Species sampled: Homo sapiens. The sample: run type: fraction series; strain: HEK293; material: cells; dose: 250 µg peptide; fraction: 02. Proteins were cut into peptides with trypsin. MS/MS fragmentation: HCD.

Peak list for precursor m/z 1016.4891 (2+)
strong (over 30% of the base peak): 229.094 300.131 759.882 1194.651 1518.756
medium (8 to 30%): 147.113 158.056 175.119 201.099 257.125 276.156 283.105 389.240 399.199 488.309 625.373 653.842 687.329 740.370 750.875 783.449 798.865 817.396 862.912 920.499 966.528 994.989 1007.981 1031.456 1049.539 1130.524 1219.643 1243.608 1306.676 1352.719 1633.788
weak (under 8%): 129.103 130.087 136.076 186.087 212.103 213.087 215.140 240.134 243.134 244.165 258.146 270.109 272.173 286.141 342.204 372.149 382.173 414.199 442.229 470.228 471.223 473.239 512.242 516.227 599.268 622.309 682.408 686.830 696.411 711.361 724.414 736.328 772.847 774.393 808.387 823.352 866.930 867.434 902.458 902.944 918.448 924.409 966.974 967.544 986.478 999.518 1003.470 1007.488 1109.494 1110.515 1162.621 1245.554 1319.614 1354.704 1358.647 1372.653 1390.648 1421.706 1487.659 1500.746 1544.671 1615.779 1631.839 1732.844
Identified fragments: 129.103 y1-H2O, 130.087 y1-NH3, 147.113 y1, 158.056 b2, 201.099 a3, 213.087 int DP, 215.140 int LE-CO, 229.094 b3, 243.134 int LE, 258.146 y2-H2O, 276.156 y2, 286.141 int AVD, 300.131 b4, 342.204 int VLE, 389.240 y3, 399.199 b5, 470.228 int PDSGL, 488.309 y4, 599.268 int PDSGLE, 625.373 y5, 653.842 y12²⁺, 696.411 y6, 711.361 y13²⁺, 750.875 y14-H2O²⁺, 759.882 y14²⁺, 772.847 b16²⁺, 808.387 y15-H2O²⁺, 817.396 y15²⁺, 866.930 y16²⁺, 867.434 y16²⁺+i, 920.499 y8, 1007.488 parent-H2O²⁺, 1007.981 parent-NH3²⁺, 1049.539 y9, 1162.621 y10, 1219.643 y11, 1306.676 y12, 1421.706 y13, 1500.746 y14-H2O, 1518.756 y14, 1544.671 b16, 1615.779 y15-H2O, 1633.788 y15, 1732.844 y16
Proposed peptide: (carb)-GGAAVDPDSGLEHSAHVLEK, 99%
Molecular formula: C85H134N26O32
Monoisotopic mass: 2030.9657 Da
Mass error: -1.0 ppm
Bond coverage: 17 of 19
Protein match: Poly [ADP-ribose] polymerase 1 (PARP1, P09874)
Position in protein: 529-548
Organism: Homo sapiens
Order not fixed by the main ion series: G1-G2, H13-S14